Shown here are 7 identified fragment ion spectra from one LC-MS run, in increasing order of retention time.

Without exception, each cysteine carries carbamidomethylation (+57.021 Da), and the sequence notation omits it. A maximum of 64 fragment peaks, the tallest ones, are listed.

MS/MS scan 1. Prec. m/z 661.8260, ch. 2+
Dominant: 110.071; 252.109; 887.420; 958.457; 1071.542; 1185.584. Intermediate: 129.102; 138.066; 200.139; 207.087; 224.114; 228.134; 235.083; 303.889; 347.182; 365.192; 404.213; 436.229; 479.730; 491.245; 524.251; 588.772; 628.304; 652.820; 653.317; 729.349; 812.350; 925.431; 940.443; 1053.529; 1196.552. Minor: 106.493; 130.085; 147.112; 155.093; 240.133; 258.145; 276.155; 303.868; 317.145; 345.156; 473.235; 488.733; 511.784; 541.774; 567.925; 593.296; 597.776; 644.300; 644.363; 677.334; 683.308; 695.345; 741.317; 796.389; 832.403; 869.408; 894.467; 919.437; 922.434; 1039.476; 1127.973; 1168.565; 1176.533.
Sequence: HNIAGTTHSGAEK 99%
Precursor mass error: -0.0 ppm
Organism: Homo sapiens
Neutral mass: 1321.637 Da
Stretches of unproven order: G5-T6
Matched peaks: 110.071 (H immonium) | 129.102 (y1-H2O) | 130.085 (y1-NH3) | 147.112 (y1) | 200.139 (int(NI-CO)) | 224.114 (a2) | 228.134 (int(NI)) | 235.083 (b2-NH3) | 252.109 (b2) | 258.145 (y2-H2O) | 276.155 (y2) | 347.182 (b3-H2O) | 365.192 (b3) | 404.213 (y4) | 436.229 (b4) | 473.235 (y5-H2O) | 479.730 (y10 2+) | 488.733 (b10 2+) | 491.245 (y5) | 524.251 (b11 2+) | 588.772 (b12 2+) | 593.296 (y12 2+) | 628.304 (y6) | 652.820 (prec-H2O 2+) | 653.317 (prec-NH3 2+) | 677.334 (b7-H2O) | 695.345 (b7) | 729.349 (y7) | 832.403 (b8) | 869.408 (y9-H2O) | 887.420 (y9) | 919.437 (b9) | 940.443 (y10-H2O) | 958.457 (y10) | 1053.529 (y11-H2O) | 1071.542 (y11) | 1168.565 (y12-NH3) | 1176.533 (b12) | 1185.584 (y12)

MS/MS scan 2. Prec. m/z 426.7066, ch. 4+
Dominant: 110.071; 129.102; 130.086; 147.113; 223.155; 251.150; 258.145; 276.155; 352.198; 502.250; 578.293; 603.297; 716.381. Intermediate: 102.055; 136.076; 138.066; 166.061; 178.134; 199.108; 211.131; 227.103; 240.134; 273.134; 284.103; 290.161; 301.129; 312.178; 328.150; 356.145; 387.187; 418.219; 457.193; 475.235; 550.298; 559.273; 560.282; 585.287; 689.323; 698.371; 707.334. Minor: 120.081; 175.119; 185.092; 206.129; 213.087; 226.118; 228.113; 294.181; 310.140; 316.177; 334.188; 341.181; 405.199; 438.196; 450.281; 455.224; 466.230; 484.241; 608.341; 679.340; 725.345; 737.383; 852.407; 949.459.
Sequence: YHPDKNPDEGEKFK 99%
Precursor mass error: +1.3 ppm
Organism: Homo sapiens
Neutral mass: 1702.797 Da
Stretches of unproven order: Y1-H2, P3-N6, G10-K12
Matched peaks: 102.055 (E immonium) | 110.071 (H immonium) | 120.081 (F immonium) | 129.102 (y1-H2O) | 130.086 (y1-NH3) | 136.076 (Y immonium) | 147.113 (y1) | 273.134 (a2) | 294.181 (y2) | 301.129 (b2) | 341.181 (int(PDK)) | 455.224 (int(PDKN)) | 466.230 (y8-H2O 2+) | 475.235 (y8 2+) | 608.341 (y5) | 737.383 (y6) | 852.407 (b7) | 949.459 (y8)

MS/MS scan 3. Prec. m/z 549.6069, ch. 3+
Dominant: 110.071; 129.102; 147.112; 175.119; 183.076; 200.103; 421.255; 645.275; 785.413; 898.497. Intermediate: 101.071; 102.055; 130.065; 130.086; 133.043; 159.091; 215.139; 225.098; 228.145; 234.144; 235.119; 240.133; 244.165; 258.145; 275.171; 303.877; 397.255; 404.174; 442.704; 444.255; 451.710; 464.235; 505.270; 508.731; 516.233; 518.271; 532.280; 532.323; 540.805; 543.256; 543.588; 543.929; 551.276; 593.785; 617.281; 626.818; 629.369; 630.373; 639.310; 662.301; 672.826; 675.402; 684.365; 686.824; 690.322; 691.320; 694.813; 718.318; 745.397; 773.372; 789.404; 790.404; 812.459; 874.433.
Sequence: ARQCEKENLGWQK 99%
Precursor mass error: -0.4 ppm
Organism: Homo sapiens
Neutral mass: 1645.799 Da
Stretches of unproven order: A1-R2, Q3-C4
Matched peaks: 101.071 (Q immonium) | 102.055 (E immonium) | 129.102 (y1-H2O) | 130.086 (y1-NH3) | 133.043 (C(cam) immonium) | 147.112 (y1) | 159.091 (W immonium) | 228.145 (b2) | 258.145 (y2-NH3) | 275.171 (y2) | 442.704 (b7-H2O 2+) | 451.710 (b7 2+) | 508.731 (b8 2+) | 516.233 (b4) | 518.271 (y4) | 543.929 (prec-NH3 3+) | 593.785 (b10 2+) | 617.281 (a5) | 645.275 (b5) | 686.824 (b11 2+) | 745.397 (y6) | 773.372 (b6) | 874.433 (y7)

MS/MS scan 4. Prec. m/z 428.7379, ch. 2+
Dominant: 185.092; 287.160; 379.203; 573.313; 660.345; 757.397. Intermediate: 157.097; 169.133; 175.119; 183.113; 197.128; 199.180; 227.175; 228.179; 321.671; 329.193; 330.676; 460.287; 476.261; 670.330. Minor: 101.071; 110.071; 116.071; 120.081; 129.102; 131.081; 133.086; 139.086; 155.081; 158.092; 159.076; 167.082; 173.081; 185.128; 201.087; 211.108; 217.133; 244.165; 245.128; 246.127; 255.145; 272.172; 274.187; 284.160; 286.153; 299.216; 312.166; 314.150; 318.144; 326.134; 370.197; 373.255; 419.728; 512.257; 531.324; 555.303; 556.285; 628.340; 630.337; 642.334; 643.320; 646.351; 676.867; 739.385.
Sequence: VPSPFGPR 99%
Precursor mass error: +1.1 ppm
Organism: Homo sapiens
Neutral mass: 855.461 Da
Stretches of unproven order: none
Matched peaks: 120.081 (F immonium) | 155.081 (int(GP)) | 157.097 (int(PS-CO)) | 158.092 (y1-NH3) | 167.082 (int(PS-H2O)) | 169.133 (a2) | 175.119 (y1) | 185.092 (int(PS)) | 197.128 (b2) | 217.133 (int(PF-CO)) | 245.128 (int(PF)) | 255.145 (y2-NH3) | 272.172 (y2) | 284.160 (b3) | 287.160 (y5 2+) | 312.166 (y3-NH3) | 321.671 (y6-H2O 2+) | 329.193 (y3) | 330.676 (y6 2+) | 370.197 (y7-H2O 2+) | 379.203 (y7 2+) | 419.728 (prec-H2O 2+) | 476.261 (y4) | 556.285 (y5-NH3) | 573.313 (y5) | 642.334 (y6-H2O) | 643.320 (y6-NH3) | 660.345 (y6) | 739.385 (y7-H2O) | 757.397 (y7)

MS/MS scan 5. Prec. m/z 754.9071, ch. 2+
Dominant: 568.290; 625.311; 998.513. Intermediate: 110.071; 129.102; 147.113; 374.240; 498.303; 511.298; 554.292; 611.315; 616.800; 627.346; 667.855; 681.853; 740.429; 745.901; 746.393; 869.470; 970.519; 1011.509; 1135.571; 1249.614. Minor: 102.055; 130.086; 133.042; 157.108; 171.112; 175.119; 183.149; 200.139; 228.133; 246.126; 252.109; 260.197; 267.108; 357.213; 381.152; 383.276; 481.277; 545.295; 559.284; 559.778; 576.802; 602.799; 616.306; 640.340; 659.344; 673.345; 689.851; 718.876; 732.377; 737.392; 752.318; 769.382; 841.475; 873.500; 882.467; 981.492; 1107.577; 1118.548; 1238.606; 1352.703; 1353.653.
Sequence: RILDEIEEHNIK 99%
Precursor mass error: +0.1 ppm
Organism: Homo sapiens
Neutral mass: 1507.800 Da
Stretches of unproven order: none
Matched peaks: 102.055 (E immonium) | 110.071 (H immonium) | 129.102 (y1-H2O) | 130.086 (y1-NH3) | 147.113 (y1) | 200.139 (int(NI-CO)) | 228.133 (int(NI)) | 252.109 (int(HN)) | 260.197 (y2) | 267.108 (int(EH)) | 357.213 (y3-NH3) | 374.240 (y3) | 381.152 (int(EHN)) | 383.276 (b3) | 481.277 (b4-NH3) | 498.303 (b4) | 511.298 (y4) | 559.284 (b9-H2O 2+) | 559.778 (b9-NH3 2+) | 568.290 (b9 2+) | 616.306 (b10-H2O 2+) | 616.800 (b10-NH3 2+) | 625.311 (b10 2+) | 627.346 (b5) | 640.340 (y5) | 667.855 (y11-H2O 2+) | 673.345 (b11-NH3 2+) | 681.853 (b11 2+) | 740.429 (b6) | 745.901 (prec-H2O 2+) | 746.393 (prec-NH3 2+) | 769.382 (y6) | 841.475 (a7) | 869.470 (b7) | 882.467 (y7) | 970.519 (a8) | 981.492 (b8-NH3) | 998.513 (b8) | 1011.509 (y8) | 1107.577 (a9) | 1118.548 (b9-NH3) | 1135.571 (b9) | 1249.614 (b10) | 1352.703 (y11)

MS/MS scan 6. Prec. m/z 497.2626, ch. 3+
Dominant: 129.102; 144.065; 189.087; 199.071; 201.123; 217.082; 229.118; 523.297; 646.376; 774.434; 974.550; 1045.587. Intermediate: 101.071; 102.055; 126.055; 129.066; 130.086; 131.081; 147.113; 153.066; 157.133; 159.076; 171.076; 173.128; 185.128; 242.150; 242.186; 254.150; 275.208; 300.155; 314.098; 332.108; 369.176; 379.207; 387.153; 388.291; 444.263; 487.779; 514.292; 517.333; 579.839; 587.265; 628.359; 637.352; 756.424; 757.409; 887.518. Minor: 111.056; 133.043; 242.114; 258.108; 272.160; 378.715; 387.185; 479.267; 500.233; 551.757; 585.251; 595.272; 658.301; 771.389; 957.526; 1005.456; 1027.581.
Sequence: DTDIASLQEELKK 99%
Precursor mass error: -0.8 ppm
Organism: Homo sapiens
Neutral mass: 1488.766 Da
Stretches of unproven order: D1-T2
Matched peaks: 101.071 (Q immonium) | 102.055 (E immonium) | 129.102 (y1-H2O) | 130.086 (y1-NH3) | 131.081 (int(AS-CO)) | 147.113 (y1) | 157.133 (int(IA-CO)) | 159.076 (int(AS)) | 173.128 (int(SL-CO)) | 185.128 (int(IA)) | 189.087 (a2) | 199.071 (b2-H2O) | 201.123 (int(SL)) | 217.082 (b2) | 229.118 (int(DI)) | 242.150 (int(LQ)) | 242.186 (int(LK)) | 254.150 (int(IAS-H2O)) | 258.108 (int(QE)) | 272.160 (int(IAS)) | 275.208 (y2) | 300.155 (int(DIA)) | 314.098 (b3-H2O) | 332.108 (b3) | 378.715 (y6-H2O 2+) | 379.207 (y6-NH3 2+) | 387.153 (int(QEE)) | 387.185 (int(DIAS)) | 388.291 (y3) | 444.263 (y7 2+) | 479.267 (y8-NH3 2+) | 487.779 (y8 2+) | 500.233 (int(LQEE)) | 514.292 (y9-H2O 2+) | 517.333 (y4) | 523.297 (y9 2+) | 579.839 (y10 2+) | 585.251 (b6-H2O) | 628.359 (y5-H2O) | 637.352 (y11 2+) | 646.376 (y5) | 756.424 (y6-H2O) | 757.409 (y6-NH3) | 774.434 (y6) | 887.518 (y7) | 957.526 (y8-NH3) | 974.550 (y8) | 1027.581 (y9-H2O) | 1045.587 (y9)

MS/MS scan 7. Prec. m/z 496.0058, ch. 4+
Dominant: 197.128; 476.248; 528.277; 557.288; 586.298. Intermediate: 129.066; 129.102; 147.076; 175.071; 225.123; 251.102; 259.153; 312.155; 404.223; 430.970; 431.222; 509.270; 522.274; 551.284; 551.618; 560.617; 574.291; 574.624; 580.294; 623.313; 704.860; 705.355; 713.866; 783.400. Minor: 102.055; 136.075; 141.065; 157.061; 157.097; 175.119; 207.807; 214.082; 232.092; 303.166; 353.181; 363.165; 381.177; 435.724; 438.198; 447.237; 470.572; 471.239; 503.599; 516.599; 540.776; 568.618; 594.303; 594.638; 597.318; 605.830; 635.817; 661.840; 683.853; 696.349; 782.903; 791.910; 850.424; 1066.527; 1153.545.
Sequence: (-17.03)-QLSSGVSEIRHTADRWR 99%
Precursor mass error: +0.8 ppm
Organism: Homo sapiens
Neutral mass: 1979.994 Da
Stretches of unproven order: Q1-L2, I9-R10, H11-D14, R15-W16
Matched peaks: 102.055 (E immonium) | 129.102 (int(GV-CO)) | 147.076 (int(SS-CO)) | 157.061 (int(SS-H2O)) | 157.097 (int(GV)) | 175.071 (int(SS)) | 175.119 (y1) | 197.128 (a2) | 214.082 (int(SSG-H2O)) | 225.123 (b2) | 232.092 (int(SSG)) | 259.153 (y3 2+) | 312.155 (b3) | 381.177 (b4-H2O) | 404.223 (y9 3+) | 438.198 (b5-H2O) | 447.237 (y10 3+) | 471.239 (y7 2+) | 476.248 (y11 3+) | 509.270 (y12 3+) | 528.277 (y13 3+) | 540.776 (y8-NH3 2+) | 557.288 (y14 3+) | 580.294 (b11-H2O 2+) | 586.298 (y15 3+) | 597.318 (y9-NH3 2+) | 605.830 (y9 2+) | 661.840 (y10-NH3 2+) | 704.860 (y11-H2O 2+) | 705.355 (y11-NH3 2+) | 713.866 (y11 2+) | 782.903 (y13-H2O 2+) | 783.400 (y13-NH3 2+) | 791.910 (y13 2+)

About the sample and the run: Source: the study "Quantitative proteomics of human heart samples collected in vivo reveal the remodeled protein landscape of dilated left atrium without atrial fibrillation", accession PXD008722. Sample species: Homo sapiens. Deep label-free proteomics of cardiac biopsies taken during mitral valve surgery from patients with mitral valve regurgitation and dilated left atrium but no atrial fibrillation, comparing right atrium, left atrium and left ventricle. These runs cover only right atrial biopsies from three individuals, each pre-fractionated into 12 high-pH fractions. Experimental condition: material: right atrium biopsy; clinical group: mitral valve regurgitation; fraction: 10. Digestion of the proteins employed trypsin. Fragmentation: HCD; instrument: Q Exactive.